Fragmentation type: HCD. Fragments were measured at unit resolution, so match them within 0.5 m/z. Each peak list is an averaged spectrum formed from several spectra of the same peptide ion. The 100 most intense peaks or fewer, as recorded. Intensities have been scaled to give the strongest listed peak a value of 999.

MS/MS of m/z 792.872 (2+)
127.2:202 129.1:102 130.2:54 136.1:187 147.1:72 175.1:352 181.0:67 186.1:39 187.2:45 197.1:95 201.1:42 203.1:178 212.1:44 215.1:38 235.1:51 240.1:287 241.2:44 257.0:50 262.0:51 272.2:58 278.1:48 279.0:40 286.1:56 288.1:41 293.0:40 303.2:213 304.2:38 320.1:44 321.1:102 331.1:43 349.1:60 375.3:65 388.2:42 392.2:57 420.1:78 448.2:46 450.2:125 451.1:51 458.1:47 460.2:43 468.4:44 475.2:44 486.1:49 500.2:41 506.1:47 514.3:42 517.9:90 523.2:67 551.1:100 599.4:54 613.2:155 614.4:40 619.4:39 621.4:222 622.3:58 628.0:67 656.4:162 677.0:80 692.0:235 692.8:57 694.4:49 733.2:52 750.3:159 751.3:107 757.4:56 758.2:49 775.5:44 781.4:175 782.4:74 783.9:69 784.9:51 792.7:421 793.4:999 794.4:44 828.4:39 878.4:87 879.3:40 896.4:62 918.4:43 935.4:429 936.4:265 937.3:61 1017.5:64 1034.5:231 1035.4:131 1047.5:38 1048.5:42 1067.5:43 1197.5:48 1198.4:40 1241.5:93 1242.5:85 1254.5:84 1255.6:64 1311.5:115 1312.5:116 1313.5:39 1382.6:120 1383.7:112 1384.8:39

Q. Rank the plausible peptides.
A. AMAGGYVGQHYFQR
Confidence in the match: almost certain, 99%
Not ruled out: n/a

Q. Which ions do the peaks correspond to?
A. 303.2 -> y2; 450.2 -> y3; 613.2 -> y4; 750.3 -> y5; 878.4 -> y6; 935.4 -> y7; 468.4 -> y7(2+); 1034.5 -> y8; 517.9 -> y8(2+); 1197.5 -> y9; 599.4 -> y9(2+); 1254.5 -> y10; 628.0 -> y10(2+); 1311.5 -> y11; 656.4 -> y11(2+); 1382.6 -> y12; 692.0 -> y12(2+); 757.4 -> y13(2+); 203.1 -> b2; 331.1 -> b4; 388.2 -> b5; 551.1 -> b6; 286.1 -> y2-NH3; 918.4 -> y7-NH3; 523.2 -> a6; 175.1 -> y1 or a2; 783.9 -> precursor-H2O(2+); 136.1 -> Imm-Y; 451.1 -> y3 M+1; 614.4 -> y4 M+1; 879.3 -> y6 M+1; 936.4 -> y7 M+1; 1035.4 -> y8 M+1; 1198.4 -> y9 M+1; 1255.6 -> y10 M+1; 1312.5 -> y11 M+1; 1383.7 -> y12 M+1